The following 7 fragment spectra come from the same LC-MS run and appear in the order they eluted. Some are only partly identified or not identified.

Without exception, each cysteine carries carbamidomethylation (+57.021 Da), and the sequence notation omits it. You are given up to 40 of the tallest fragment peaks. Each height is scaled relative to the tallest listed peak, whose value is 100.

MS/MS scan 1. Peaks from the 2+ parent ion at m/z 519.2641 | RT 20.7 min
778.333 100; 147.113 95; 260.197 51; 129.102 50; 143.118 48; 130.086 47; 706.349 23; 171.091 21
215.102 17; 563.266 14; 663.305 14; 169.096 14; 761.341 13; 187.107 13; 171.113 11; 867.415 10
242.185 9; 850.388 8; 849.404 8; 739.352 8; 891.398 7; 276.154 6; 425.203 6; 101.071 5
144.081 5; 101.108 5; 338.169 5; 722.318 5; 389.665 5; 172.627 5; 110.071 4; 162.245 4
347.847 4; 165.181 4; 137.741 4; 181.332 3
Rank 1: AVQNLDDIK with a sodium ion in place of a proton (+21.982 Da); the site is not settled
Certainty: fairly confident
Close rivals: none found
Precursor neutral mass: 1036.514 Da
Marked peaks: 778.333: b7 | 147.113: y1 | 260.197: y2 | 129.102: y1-H2O | 143.118: a2 | 130.086: y1-NH3 | 663.305: b6 | 171.113: b2 | 867.415: y7 | 242.185: y2-H2O | 850.388: y7-NH3 | 849.404: y7-H2O | 739.352: y6 | 425.203: y7-H2O 2+ | 101.071: immonium Q | 101.108: immonium K

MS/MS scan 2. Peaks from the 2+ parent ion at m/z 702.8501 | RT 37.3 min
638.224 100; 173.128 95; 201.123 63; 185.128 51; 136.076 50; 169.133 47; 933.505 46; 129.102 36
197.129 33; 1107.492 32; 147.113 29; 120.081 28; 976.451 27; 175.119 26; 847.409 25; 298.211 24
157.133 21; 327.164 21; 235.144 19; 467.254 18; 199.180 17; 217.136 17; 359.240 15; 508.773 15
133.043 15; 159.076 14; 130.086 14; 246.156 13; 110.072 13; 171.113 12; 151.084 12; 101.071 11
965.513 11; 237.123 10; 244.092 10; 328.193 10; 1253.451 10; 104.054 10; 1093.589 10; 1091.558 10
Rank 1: LAIMEN[Deamidated]CNVLAR
Certainty: tentative
Close rivals: LAIMENCN[Deamidated]VLAR - tentative
Precursor neutral mass: 1403.686 Da
Marked peaks (first sequence): 185.128: b2 | 1107.492: y9 | 976.451: y8 | 175.119: y1 | 847.409: y7 | 298.211: b3 | 157.133: a2 | 359.240: y3 | 133.043: immonium C(cam) | 246.156: y2 | 104.054: immonium M

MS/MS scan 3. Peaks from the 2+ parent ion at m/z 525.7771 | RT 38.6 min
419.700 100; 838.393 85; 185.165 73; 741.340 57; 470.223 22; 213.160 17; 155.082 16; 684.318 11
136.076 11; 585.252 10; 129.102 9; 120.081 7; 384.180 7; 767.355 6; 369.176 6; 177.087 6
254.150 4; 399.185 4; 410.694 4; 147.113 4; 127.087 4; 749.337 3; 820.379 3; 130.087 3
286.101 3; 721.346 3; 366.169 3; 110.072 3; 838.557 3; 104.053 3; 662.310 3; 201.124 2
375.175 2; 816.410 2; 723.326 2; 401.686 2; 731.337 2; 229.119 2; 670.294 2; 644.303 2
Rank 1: unassigned
Precursor neutral mass: 1049.540 Da

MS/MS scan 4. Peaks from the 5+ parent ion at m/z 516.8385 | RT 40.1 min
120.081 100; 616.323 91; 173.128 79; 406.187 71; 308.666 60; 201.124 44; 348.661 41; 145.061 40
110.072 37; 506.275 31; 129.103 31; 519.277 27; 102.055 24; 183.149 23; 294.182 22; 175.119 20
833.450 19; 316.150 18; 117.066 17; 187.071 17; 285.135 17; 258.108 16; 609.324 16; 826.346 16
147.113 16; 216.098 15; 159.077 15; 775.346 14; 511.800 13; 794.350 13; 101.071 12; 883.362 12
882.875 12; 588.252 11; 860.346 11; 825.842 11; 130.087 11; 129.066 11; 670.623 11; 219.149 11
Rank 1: ISGAEIHVGDSLFNNGNSNPLCAR with a potassium ion in place of a proton (+37.956 Da); the site is not settled
Certainty: tentative
Close rivals: none found
Precursor neutral mass: 2579.156 Da
Marked peaks: 120.081: immonium F | 616.323: y5 | 173.128: a2 | 406.187: y3 | 308.666: y5 2+ | 201.124: b2 | 145.061: SG internal | 110.072: immonium H | 519.277: y4 | 102.055: immonium E | 175.119: y1 | 117.066: SG-CO internal | 258.108: GAE internal | 216.098: SGA internal | 101.071: GA-CO internal | 129.066: GA internal | 670.623: y18 3+

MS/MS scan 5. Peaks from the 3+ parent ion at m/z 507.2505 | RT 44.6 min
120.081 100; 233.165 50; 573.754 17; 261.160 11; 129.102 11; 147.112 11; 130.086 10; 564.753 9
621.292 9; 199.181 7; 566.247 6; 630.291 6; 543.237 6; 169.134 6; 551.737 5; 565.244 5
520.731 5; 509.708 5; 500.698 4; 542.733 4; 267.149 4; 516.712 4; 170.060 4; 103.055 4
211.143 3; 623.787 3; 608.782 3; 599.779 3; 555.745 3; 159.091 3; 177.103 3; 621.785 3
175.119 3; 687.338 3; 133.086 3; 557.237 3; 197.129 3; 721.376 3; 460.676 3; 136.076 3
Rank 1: FIIPVETSDSFVK and a calcium ion in place of two protons (+37.947 Da), position not fixed by the fragments
Certainty: doubtful
Close rivals: none found
Precursor neutral mass: 1518.730 Da
Marked peaks: 120.081: immonium F | 233.165: a2 | 573.754: y10 2+ | 261.160: b2 | 129.102: y1-H2O | 147.112: y1 | 130.086: y1-NH3 | 564.753: y10-H2O 2+ | 621.292: y11-H2O 2+ | 630.291: y11 2+ | 565.244: y10-NH3 2+ | 516.712: y9-NH3 2+ | 211.143: IP internal | 621.785: y11-NH3 2+ | 197.129: y3 2+

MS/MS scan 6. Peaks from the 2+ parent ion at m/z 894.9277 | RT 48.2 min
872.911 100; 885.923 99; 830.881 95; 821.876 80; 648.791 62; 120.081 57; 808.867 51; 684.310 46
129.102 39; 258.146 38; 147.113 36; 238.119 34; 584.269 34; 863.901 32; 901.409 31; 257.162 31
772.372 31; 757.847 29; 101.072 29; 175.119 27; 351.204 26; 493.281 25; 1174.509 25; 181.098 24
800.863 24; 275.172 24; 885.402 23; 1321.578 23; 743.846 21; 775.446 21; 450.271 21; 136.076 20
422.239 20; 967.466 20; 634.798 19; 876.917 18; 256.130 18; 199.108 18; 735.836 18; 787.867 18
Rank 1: LGPTVFSADIQEAFQK, carrying a calcium ion in place of two protons (+37.947 Da) at an undetermined site
Certainty: tentative
Close rivals: none found
Precursor neutral mass: 1787.841 Da
Marked peaks: 885.923: p-H2O 2+ | 120.081: immonium F | 129.102: y1-H2O | 258.146: y2-NH3 | 147.113: y1 | 238.119: GPT-H2O internal | 257.162: y2-H2O | 101.072: immonium Q | 351.204: b4-H2O | 493.281: y4 | 1174.509: y10 | 800.863: y14-H2O 2+ | 275.172: y2 | 1321.578: y11 | 450.271: b5-H2O | 422.239: y3 | 256.130: GPT internal

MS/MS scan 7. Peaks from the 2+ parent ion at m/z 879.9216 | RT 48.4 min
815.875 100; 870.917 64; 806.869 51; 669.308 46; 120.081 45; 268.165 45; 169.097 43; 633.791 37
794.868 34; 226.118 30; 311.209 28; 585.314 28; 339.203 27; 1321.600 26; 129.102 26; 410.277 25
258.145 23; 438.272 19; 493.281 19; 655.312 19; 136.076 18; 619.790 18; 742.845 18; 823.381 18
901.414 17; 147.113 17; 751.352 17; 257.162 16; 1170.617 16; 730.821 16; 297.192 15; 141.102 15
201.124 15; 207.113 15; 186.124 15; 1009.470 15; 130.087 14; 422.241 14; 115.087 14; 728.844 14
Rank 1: LGPAVFSADIQEAFQK and a calcium ion in place of two protons (+37.947 Da), position not fixed by the fragments
Certainty: fairly confident
Close rivals: none found
Precursor neutral mass: 1757.829 Da
Marked peaks: 870.917: p-H2O 2+ | 120.081: immonium F | 268.165: b3 | 794.868: y14 2+ | 226.118: GPA internal | 311.209: a4 | 339.203: b4 | 129.102: y1-H2O | 410.277: a5 | 258.145: y2-NH3 | 438.272: b5 | 493.281: y4 | 823.381: y15 2+ | 147.113: y1 | 257.162: y2-H2O | 1009.470: b10 | 130.087: y1-NH3 | 422.241: y3

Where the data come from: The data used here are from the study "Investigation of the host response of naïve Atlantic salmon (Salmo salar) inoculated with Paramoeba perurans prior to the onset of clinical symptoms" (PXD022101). The sample was obtained from Salmo salar. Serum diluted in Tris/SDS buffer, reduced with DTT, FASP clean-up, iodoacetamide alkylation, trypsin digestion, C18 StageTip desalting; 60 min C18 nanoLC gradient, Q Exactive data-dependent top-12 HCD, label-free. Recorded for this sample: material: blood serum. The proteins were cleaved with trypsin. Note that the data were acquired on Q Exactive with HCD fragmentation.